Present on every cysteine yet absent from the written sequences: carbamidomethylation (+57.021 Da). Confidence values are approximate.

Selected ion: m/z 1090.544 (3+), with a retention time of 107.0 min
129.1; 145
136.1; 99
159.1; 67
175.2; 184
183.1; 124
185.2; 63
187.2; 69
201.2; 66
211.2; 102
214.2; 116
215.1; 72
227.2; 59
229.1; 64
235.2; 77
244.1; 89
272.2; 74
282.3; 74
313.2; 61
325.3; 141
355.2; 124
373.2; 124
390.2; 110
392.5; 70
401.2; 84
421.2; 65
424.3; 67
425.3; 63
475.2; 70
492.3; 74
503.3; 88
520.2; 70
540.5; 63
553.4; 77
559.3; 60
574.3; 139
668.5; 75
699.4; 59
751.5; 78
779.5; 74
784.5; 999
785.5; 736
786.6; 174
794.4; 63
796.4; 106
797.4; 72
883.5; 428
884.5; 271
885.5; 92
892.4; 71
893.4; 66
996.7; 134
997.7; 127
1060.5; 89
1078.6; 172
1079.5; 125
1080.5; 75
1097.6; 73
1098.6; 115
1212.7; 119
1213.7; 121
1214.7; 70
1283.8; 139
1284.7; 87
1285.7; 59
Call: YAEGVDEQGEPINVEDQLADTLVPIALSQR
Confidence: almost certain
Alternatives: none close
PTMs: none; Chemical formula: C141H225N37O52; Calculated monoisotopic mass: 3268.6099 Da; Explained intensity: 44%; Bonds covered: 14 of 29; Measured neutral mass: 3268.610 Da; Residues the ladder does not order: Y1-A2, E3-G4, D6-Q8, G9-L18, P24-I25, S28-Q29
Labelled peaks: 136.1 [imm. Y] | 175.2 [y1] | 211.2 [b4(2+)] | 235.2 [b2] | 373.2 [y3-NH3] | 390.2 [y3] | 421.2 [b4] | 503.3 [y4] | 520.2 [b5] | 574.3 [y5] | 784.5 [y7] | 883.5 [y8] | 884.5 [y8 M+1] | 892.4 [b8] | 996.7 [y9] | 1060.5 [b10-H2O] | 1097.6 [y10] | 1212.7 [y11] | 1283.8 [y12] | 1284.7 [y12 M+1]

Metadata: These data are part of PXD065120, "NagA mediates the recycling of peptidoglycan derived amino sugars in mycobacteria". Biological source: Mycolicibacterium smegmatis. The sample: material: whole cells; medium: Middlebrook 7H9; time: mid-exponential phase (OD600 0.8); genotype: wild type. Proteins were cut into peptides with trypsin. Instrument | Orbitrap Fusion. Fragment masses are of low resolution, good to about 0.5 m/z.